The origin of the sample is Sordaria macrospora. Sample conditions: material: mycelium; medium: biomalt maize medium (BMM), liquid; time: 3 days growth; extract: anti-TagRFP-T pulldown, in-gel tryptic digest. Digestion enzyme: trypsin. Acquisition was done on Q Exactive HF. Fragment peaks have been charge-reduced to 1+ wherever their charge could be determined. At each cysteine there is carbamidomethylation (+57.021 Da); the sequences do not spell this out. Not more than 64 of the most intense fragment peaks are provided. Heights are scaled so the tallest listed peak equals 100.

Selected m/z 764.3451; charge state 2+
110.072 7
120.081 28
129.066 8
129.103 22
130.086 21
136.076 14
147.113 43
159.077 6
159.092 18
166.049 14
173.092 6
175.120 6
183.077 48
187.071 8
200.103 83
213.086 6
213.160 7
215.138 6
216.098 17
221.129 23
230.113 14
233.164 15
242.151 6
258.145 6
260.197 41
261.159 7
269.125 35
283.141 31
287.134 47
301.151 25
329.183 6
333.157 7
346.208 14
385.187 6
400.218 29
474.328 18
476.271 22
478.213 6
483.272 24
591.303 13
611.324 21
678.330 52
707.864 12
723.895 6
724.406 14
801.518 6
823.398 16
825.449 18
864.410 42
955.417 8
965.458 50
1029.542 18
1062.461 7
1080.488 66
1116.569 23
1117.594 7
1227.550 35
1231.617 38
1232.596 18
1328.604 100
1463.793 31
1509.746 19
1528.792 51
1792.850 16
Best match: AQTFDTWSDSELK, secure
Molecular formula: C67H98N16O25; Precursor mass error: -8.7 ppm; Explained intensity: 52%; Bonds covered: 10 of 12; Taxon: Sordaria macrospora; Neutral mass: 1526.676 Da; Order not fixed by the main ion series: A1-Q2, S10-E11
Ion assignments: 147.113 = y1 +K | 260.197 = y2 +L | 476.271 = y4 +SE | 591.303 = y5 +D | 678.330 = y6 +S | 864.410 = y7 +W | 965.458 = y8 +T | 1080.488 = y9 +D | 1227.550 = y10 +F | 1328.604 = y11 +T | 200.103 = b2 +AQ | 301.151 = b3 +T | 129.103 = y1-H2O | 130.086 = y1-NH3 | 183.077 = b2-NH3 | 283.141 = b3-H2O | 230.113 = internal QT | 120.081 = imm(F) | 159.092 = imm(W)